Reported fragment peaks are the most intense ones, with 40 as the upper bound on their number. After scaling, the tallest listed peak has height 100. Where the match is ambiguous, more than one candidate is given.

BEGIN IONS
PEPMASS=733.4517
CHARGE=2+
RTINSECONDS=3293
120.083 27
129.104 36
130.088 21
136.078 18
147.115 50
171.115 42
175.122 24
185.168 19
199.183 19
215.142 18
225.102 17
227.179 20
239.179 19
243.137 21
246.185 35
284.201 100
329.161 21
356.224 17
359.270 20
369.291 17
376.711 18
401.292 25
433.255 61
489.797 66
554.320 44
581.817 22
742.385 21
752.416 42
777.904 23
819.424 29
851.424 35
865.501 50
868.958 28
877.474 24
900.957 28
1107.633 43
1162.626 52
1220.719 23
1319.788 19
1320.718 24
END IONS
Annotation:
* 147.12 = y1 +K
* 246.19 = y2 +V
* 359.27 = y3 +L
* 329.16 = b3 +RGD
* 752.42 = b8
* 376.71 = b8 2+
* 865.50 = b9 +I
* 433.26 = b9 2+
* 489.80 = b10 2+ +I
* 1107.63 = b11 +E
* 554.32 = b11 2+
* 1220.72 = b12 +L
* 1319.79 = b13 +V
* 129.10 = y1-H2O
* 130.09 = y1-NH3
* 199.18 = internal II-CO
* 215.14 = internal IE-CO
* 227.18 = internal II
* 243.14 = internal IE
* 356.22 = internal IIE
Candidate: RGDGAPVVIIELVK
Probability correct: 99%
Competing matches: -
Molecular formula: C66H116N18O19 | Theoretical neutral mass: 1464.8664 Da | Precursor error: +15.3 ppm | Share of listed intensity explained: 52% | Cleavages seen: 7 of 13 | Source protein: Large ribosomal subunit protein bL17 (rplQ, A0A1D2LJE7) | Location: 123-136 | Species: Brochothrix thermosphacta | Residues the ladder does not order: R1-D3, G4-V8

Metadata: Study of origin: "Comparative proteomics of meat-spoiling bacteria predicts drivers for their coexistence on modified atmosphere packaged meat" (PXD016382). Digested with trypsin. Acquisition: HCD on Q Exactive HF-X.